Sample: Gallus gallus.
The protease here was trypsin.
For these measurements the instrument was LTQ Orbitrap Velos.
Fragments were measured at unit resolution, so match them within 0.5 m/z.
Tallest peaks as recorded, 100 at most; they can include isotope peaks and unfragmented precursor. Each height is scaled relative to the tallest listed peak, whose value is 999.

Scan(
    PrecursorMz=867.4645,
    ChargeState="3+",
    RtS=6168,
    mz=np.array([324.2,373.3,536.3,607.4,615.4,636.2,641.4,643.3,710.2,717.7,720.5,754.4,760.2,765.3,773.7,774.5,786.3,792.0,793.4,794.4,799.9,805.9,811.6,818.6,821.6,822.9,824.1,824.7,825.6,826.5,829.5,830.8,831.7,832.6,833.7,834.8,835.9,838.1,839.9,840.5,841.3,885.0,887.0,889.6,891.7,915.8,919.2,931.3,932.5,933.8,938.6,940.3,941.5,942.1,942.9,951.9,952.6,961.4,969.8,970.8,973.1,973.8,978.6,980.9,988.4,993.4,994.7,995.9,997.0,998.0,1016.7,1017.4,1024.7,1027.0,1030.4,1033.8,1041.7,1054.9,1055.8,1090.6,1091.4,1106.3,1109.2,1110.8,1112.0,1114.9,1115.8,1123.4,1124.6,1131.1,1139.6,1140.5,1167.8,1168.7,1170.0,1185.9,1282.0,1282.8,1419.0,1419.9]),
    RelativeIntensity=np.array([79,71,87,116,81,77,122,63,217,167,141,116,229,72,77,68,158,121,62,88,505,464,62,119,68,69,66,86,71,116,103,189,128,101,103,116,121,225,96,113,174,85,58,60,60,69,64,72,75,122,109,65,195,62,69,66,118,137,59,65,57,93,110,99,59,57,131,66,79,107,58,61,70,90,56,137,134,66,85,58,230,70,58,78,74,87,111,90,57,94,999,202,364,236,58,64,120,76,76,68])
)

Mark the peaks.
b3 324.2
y5 or y11 2+ 641.4
y12 2+ 710.2
b12 2+ 717.7
y6 754.4
y20 3+ 805.9
y14 2+ 830.8
y15 2+ 887.0
b8 941.5
y8-NH3 952.6
b17 2+ 980.9
y17 2+ 1017.4
b18 2+ 1030.4
y18 2+ 1090.6
y19 2+ 1139.6
y10 1167.8
y10 iso1 1168.7

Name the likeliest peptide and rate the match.
* ADHPFLFLIKHNPTNTIVYFGR (99%)

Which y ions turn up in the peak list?
y6, y10, y12, y14, y15, y17, y18, y19 and y20.

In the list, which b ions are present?
b3, b8, b12, b17 and b18.

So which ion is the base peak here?
The peak at m/z 1139.6 is the ion y19 2+, which here means the last 19 residues (PFLFLIKHNPTNTIVYFGR), charge 2+.

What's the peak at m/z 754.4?
m/z 754.4 is due to y6, that is, the last 6 residues (IVYFGR), charge 1+.